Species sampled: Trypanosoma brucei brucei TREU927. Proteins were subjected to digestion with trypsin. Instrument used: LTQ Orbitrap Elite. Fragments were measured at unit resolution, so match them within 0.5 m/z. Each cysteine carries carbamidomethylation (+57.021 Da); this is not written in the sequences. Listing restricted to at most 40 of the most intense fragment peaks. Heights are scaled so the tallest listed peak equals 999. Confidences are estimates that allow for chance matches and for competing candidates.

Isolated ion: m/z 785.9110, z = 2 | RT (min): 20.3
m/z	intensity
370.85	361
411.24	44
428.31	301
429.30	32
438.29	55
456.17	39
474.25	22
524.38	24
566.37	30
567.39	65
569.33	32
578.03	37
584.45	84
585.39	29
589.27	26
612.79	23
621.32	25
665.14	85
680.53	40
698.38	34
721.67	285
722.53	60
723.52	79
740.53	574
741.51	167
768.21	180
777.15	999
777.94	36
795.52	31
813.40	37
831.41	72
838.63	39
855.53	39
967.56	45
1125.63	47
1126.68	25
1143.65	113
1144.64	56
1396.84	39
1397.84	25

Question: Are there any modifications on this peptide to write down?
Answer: No modifications to list.

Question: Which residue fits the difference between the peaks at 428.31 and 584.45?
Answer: Subtraction gives 156.14, which matches the residue mass of arginine (R) (156.10).

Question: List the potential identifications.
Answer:
1. ELSSGLEDGVRPGVR [99%]

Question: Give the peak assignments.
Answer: 370.85 = y7 2+; 411.24 = y4-NH3; 428.31 = y4; 429.30 = y4 isotope; 456.17 = b5-H2O; 474.25 = b5; 566.37 = y5-H2O; 567.39 = y5-NH3; 569.33 = b6-H2O; 578.03 = y11 2+; 584.45 = y5; 585.39 = y5 isotope; 665.14 = y13 2+; 698.38 = b7-H2O; 721.67 = y14 2+; 723.52 = y7-NH3; 740.53 = y7; 741.51 = y7 isotope; 777.15 = prec-H2O 2+; 813.40 = b8-H2O; 831.41 = b8; 855.53 = y8; 967.56 = y9-NH3; 1125.63 = b11-H2O; 1143.65 = b11; 1144.64 = b11 isotope; 1396.84 = b14; 1397.84 = b14 isotope

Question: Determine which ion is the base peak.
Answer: The ion prec-H2O 2+ gives the peak at m/z 777.15; it corresponds to the whole peptide after loss of water.

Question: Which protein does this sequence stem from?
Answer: Uncharacterized protein (Tb11.47.0024, Q387C7), residues 343 to 357.

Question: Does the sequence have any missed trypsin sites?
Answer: No missed cleavages.

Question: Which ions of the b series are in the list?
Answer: b5, b8, b11 and b14.